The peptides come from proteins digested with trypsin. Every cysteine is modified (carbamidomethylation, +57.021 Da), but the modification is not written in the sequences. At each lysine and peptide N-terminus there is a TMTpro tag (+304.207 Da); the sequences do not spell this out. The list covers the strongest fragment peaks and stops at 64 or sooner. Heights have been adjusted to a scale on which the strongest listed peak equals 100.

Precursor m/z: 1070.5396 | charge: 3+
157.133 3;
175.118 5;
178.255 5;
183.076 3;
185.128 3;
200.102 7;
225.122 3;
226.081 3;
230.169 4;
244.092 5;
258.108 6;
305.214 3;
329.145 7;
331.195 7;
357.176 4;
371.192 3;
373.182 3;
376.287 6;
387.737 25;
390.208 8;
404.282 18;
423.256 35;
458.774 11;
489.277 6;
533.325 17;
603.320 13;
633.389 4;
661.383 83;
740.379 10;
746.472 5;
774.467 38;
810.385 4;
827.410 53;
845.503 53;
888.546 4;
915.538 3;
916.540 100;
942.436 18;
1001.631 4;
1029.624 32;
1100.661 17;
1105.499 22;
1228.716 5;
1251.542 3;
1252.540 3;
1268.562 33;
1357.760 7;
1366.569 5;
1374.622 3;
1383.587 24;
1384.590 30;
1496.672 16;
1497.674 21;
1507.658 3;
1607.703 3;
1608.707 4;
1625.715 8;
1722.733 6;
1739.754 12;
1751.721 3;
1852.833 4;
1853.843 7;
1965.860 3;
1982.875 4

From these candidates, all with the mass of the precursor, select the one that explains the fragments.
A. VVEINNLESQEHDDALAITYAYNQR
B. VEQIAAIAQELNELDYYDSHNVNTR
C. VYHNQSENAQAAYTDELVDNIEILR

B, sequence VEQIAAIAQELNELDYYDSHNVNTR. Matched ions (b and y): 2 for A, 24 for B and 2 for C.

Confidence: firm
Peak assignments:
- int(IA-28), 157.133
- y(1), 175.118
- int(IA), 185.128
- int(AQ), 200.102
- int(NE-18), 226.081
- int(NE), 244.092
- int(EQ), 258.108
- intact tag, 305.214
- int(AQE), 329.145
- int(ELN), 357.176
- int(EQI), 371.192
- y(3)-17, 373.182
- a(1), 376.287
- y(3), 390.208
- b(1), 404.282
- y(4), 489.277
- b(2), 533.325
- y(5), 603.320
- a(3), 633.389
- b(3), 661.383
- y(6), 740.379
- a(4), 746.472
- b(4), 774.467
- y(7)-17, 810.385
- y(7), 827.410
- b(5), 845.503
- a(6), 888.546
- b(6), 916.540
- y(8), 942.436
- a(7), 1001.631
- b(7), 1029.624
- b(8), 1100.661
- y(9), 1105.499
- b(9), 1228.716
- y(10)-17, 1251.542
- y(10)-17 M+1, 1252.540
- y(10), 1268.562
- b(10), 1357.760
- y(11)-17, 1366.569
- y(11), 1383.587
- y(11) M+1, 1384.590
- y(12), 1496.672
- y(12) M+1, 1497.674
- y(13)-18, 1607.703
- y(13)-18 M+1, 1608.707
- y(13), 1625.715
- y(14)-17, 1722.733
- y(14), 1739.754
- y(15), 1852.833
- y(15) M+1, 1853.843